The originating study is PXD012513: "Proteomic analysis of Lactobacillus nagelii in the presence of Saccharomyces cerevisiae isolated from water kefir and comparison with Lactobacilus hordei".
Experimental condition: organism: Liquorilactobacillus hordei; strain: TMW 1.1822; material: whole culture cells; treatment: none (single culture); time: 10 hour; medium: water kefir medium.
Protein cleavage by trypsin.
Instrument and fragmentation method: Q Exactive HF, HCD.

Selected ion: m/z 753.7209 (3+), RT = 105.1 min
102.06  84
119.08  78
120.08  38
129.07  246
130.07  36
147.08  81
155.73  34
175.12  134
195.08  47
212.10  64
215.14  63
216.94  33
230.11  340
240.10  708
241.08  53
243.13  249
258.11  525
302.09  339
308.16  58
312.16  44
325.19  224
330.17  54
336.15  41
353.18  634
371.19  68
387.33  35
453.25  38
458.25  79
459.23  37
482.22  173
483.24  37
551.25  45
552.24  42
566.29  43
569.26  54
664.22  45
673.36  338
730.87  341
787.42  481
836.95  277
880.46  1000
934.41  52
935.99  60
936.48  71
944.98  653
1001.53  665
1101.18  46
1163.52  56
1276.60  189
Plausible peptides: {"EQLESVLDTLTDREENVLR": "near certain"}
Modified residues: none | Molecular formula: C94H159N27O37 | Monoisotopic mass: 2258.1390 Da | Error: +0.8 ppm | Explained intensity: 79% | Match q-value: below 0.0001 | Precursor neutral mass: 2258.141 Da
Marked peaks: 102.06 is a1, 175.12 is y1, 215.14 is int TL, 230.11 is a2, 240.10 is b2-H2O, 241.08 is b2-NH3, 243.13 is int LE, 258.11 is b2, 312.16 is int LES-H2O, 330.17 is int LES, 353.18 is b3-H2O, 371.19 is b3, 458.25 is y7²⁺, 482.22 is b4-H2O, 566.29 is y9²⁺, 569.26 is b5-H2O, 673.36 is y11²⁺, 730.87 is y12²⁺, 787.42 is y13²⁺, 836.95 is y14²⁺, 880.46 is y15²⁺, 935.99 is y16-H2O²⁺, 936.48 is y16-NH3²⁺, 944.98 is y16²⁺, 1001.53 is y17²⁺